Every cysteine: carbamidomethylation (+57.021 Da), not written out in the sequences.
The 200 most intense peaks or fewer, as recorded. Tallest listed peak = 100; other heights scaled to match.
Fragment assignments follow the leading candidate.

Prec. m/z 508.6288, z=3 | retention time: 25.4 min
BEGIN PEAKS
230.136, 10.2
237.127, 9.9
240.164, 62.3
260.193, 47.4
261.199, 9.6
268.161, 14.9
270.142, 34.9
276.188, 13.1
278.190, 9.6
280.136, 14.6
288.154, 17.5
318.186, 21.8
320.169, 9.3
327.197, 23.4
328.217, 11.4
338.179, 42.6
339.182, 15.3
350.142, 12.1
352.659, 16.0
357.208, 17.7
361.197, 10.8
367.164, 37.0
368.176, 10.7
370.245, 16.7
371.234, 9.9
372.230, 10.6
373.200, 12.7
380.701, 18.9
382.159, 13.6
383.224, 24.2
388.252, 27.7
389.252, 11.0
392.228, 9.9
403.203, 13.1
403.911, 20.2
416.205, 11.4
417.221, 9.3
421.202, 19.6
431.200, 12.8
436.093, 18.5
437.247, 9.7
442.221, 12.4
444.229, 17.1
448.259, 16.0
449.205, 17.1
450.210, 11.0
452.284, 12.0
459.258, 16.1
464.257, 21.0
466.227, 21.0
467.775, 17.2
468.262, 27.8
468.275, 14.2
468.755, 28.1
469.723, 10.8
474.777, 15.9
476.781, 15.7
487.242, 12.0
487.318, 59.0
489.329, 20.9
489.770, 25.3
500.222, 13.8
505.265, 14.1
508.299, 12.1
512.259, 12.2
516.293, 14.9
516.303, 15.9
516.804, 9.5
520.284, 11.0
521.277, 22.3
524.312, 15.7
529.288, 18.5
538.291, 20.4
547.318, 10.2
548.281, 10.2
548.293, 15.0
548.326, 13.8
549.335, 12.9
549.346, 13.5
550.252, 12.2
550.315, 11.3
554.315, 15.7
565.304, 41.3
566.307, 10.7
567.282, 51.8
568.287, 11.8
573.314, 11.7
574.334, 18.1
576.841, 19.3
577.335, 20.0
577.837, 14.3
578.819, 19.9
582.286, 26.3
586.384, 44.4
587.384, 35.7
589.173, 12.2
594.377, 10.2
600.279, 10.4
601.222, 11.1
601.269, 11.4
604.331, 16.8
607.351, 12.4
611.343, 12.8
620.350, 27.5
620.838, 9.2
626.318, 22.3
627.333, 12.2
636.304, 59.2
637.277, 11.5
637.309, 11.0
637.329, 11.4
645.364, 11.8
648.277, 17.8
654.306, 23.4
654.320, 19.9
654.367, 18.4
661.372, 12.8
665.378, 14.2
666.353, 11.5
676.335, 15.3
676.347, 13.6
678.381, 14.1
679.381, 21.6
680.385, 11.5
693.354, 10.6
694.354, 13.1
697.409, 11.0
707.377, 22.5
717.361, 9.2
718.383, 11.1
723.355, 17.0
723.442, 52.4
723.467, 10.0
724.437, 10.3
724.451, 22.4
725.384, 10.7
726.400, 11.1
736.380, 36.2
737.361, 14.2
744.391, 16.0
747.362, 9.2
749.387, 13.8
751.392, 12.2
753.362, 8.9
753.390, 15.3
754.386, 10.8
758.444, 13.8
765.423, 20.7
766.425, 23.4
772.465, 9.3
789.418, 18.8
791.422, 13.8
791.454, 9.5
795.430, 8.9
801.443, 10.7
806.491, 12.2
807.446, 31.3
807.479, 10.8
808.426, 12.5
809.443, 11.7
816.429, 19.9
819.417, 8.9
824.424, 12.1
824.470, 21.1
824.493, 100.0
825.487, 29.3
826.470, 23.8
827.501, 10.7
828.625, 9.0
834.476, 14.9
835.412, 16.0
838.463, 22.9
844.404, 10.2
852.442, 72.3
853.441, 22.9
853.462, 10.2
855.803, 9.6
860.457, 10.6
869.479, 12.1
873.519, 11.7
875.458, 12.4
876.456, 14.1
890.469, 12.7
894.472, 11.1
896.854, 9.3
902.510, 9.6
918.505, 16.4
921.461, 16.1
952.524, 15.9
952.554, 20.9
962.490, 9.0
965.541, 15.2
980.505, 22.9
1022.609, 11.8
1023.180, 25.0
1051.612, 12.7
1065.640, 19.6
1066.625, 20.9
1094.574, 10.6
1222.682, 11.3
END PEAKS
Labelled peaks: 260.193 -> y2; 261.199 -> y2 13C; 268.161 -> b2-NH3; 270.142 -> int. LSS-H2O; 288.154 -> int. LSS; 320.169 -> int. THV-H2O; 327.197 -> int. VVQ; 338.179 -> int. THV; 339.182 -> int. THV 13C; 370.245 -> y3-H2O; 388.252 -> y3; 389.252 -> y3 13C; 437.247 -> int. THVV; 442.221 -> b4-NH3; 459.258 -> b4; 464.257 -> int. HVVQ; 467.775 -> y8-H2O 2+; 468.262 -> y8-NH3 2+; 468.275 -> y8-H2O 2+ 13C; 476.781 -> y8 2+; 487.318 -> y4; 524.312 -> y9-H2O 2+; 554.315 -> b5-H2O; 576.841 -> y10 2+; 586.384 -> y5; 611.343 -> y11-H2O 2+; 620.350 -> y11 2+; 723.442 -> y6; 724.451 -> y6 13C; 801.443 -> b7; 806.491 -> y7-H2O; 807.479 -> y7-NH3; 824.493 -> y7; 921.461 -> b8-NH3; 952.554 -> y8; 1065.640 -> y9; 1222.682 -> y11-NH3
Possible identities:
#1 K(carb)LSSLQTHVVQLK [fairly high, 90%]
Mods: carbamylation on K1
Molecular formula: C67H118N20O20
Calculated monoisotopic mass: 1522.8831 Da
Share of listed intensity explained: 25%
Bond coverage: 10 of 12
Precursor neutral mass: 1522.865 Da
Order not fixed by the main ion series: K1-L2, L12-K13

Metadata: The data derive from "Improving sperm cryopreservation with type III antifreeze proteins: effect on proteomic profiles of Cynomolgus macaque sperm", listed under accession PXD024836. Recorded for this sample: organism: Macaca fascicularis; material: sperm. Cleavage enzyme: trypsin. Source instrument: timsTOF Pro.